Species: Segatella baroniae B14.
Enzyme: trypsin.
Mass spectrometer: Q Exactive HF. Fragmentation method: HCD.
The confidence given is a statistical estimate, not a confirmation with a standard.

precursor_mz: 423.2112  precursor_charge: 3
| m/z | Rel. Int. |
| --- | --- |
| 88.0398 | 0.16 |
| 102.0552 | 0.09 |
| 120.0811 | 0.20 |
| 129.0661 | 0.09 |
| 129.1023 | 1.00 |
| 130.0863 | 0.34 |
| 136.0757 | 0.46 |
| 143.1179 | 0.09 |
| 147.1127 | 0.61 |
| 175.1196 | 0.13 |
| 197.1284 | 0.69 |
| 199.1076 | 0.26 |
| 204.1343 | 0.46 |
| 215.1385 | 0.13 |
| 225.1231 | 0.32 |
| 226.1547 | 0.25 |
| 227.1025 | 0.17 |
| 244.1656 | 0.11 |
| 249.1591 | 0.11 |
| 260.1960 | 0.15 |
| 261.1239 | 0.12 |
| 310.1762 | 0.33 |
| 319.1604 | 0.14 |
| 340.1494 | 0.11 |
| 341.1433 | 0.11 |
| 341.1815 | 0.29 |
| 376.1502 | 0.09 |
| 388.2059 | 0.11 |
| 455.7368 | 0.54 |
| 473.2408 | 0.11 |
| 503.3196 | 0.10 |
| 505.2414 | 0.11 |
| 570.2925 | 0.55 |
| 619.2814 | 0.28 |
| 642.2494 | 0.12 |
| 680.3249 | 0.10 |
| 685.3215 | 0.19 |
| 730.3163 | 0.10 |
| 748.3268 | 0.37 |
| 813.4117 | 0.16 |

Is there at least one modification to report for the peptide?
No, nothing to report.

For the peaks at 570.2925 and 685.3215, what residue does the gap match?
The distance between the peaks is 115.0290, which fits the residue mass of aspartate (D), 115.0269.

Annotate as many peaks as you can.
147.1127 [y1 +K]; 310.1762 [y2 +Y]; 473.2408 [y3 +Y]; 570.2925 [y4 +P]; 685.3215 [y5 +D]; 813.4117 [y6 +K]; 455.7368 [y7++ +P]; 129.1023 [y1-H2O]; 130.0863 [y1-NH3]; 225.1231 [b2-H2O]; 340.1494 [b3-H2O]; 680.3249 [b6-H2O]; 102.0552 [a1]; 215.1385 [a2]; 226.1547 [internal PK]; 261.1239 [internal PY]; 341.1815 [internal DPK]; 376.1502 [internal DPY]; 88.0398 [imm. D]; 136.0757 [imm. Y]

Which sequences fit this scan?
- ELDPKDPYYK: 99%

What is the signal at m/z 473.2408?
The ion y3 gives the peak at m/z 473.2408; it corresponds to the last 3 residues (YYK), charge 1+.